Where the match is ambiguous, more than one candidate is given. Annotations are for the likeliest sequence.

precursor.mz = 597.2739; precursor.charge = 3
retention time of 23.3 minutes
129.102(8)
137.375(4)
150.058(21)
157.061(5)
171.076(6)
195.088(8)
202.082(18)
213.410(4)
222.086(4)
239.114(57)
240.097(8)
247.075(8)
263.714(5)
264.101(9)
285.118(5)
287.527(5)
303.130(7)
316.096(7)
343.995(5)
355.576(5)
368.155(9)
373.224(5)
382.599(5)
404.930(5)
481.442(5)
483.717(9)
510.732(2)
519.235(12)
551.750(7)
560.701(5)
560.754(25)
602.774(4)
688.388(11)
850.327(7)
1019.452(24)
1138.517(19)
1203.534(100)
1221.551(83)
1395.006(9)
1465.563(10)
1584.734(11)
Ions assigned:
1221.551,b12-18
239.114,b2
560.754,b11-18(2+)
1019.452,b10-18
150.058,y1
1138.517,b11
202.082,internal-SN
519.235,b10(2+)
483.717,b9(2+)
368.155,b3
264.101,y2
247.075,y2-17
303.130,internal-TSN
285.118,internal-TSN-18
Peptide: THETGTTHTATTVTSNM
Est. probability: 90%
PTMs: none; Chemical formula: C71H116N22O30S; Protein: Host cell factor 1 (HCFC1, P51610); Location: 1424-1440; Taxon: Homo sapiens; Measured neutral mass: 1788.800 Da; Stretches of unproven order: T1-H2, T4-T9, T12-S15

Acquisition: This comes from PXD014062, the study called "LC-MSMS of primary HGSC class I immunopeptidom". The sample was obtained from Homo sapiens. The sample: material: ovarian tumor tissue; clinical group: high-grade serous ovarian carcinoma; extract: MHC class I immunoprecipitated peptides (W6/32). The experiment did not involve protease digestion of the sample. For these measurements the instrument was Q Exactive HF.